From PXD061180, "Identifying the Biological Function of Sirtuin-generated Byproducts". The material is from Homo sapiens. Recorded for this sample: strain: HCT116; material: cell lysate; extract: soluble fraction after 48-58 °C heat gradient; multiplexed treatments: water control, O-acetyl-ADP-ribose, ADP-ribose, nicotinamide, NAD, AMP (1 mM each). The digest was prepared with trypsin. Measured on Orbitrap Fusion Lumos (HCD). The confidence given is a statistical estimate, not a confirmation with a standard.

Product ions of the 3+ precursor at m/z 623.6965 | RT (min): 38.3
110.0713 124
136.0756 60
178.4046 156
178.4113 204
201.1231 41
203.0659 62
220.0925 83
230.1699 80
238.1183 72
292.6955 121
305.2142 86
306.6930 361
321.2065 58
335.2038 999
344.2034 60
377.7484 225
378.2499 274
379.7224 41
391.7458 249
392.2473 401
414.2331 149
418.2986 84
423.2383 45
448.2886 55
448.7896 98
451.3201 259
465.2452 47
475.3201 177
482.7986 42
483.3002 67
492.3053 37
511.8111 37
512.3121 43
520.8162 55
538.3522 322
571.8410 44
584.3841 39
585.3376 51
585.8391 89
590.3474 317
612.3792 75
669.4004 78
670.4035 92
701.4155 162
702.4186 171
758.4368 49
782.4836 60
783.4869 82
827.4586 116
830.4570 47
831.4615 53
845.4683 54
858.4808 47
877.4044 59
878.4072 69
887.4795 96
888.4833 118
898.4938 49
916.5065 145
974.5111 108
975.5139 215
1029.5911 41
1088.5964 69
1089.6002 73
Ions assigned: {"y1 +K[+304.2071]": 451.3201, "y2 +S": 538.3522, "y3 +Y": 701.4155, "y4 +E": 830.4570, "y5 +G": 887.4795, "y6 +S": 974.5111, "b1 +[+304.2071]-L": 418.2986, "b2 +G": 475.3201, "b3 +H": 612.3792, "b3^2+": 306.6930, "b4 +G": 669.4004, "b4^2+": 335.2038, "b5 +L": 782.4836, "b5^2+": 391.7458, "b6^2+ +L": 448.2886, "b7-H2O^2+": 482.7986, "a3": 584.3841, "internal-LS": 201.1231, "imm(H)": 110.0713, "imm(Y)": 136.0756, "whole tag": 305.2142}
Likeliest peptide: [+304.2071]-LGHGLLSGEYSK[+304.2071]
Posterior probability: 99%
PTMs: a TMTpro tag on the N-terminus and a TMTpro tag on K12
Elemental formula: C72[13C]14H139N17[15N]4O24
Calculated monoisotopic mass: 1868.0653 Da
Precursor mass error: +1.3 ppm
Explained intensity: 44%
From protein: Ubiquitin carboxyl-terminal hydrolase 5 (USP5, P45974)
Protein positions: 380-391
Neutral mass: 1868.068 Da
Stretches of unproven order: none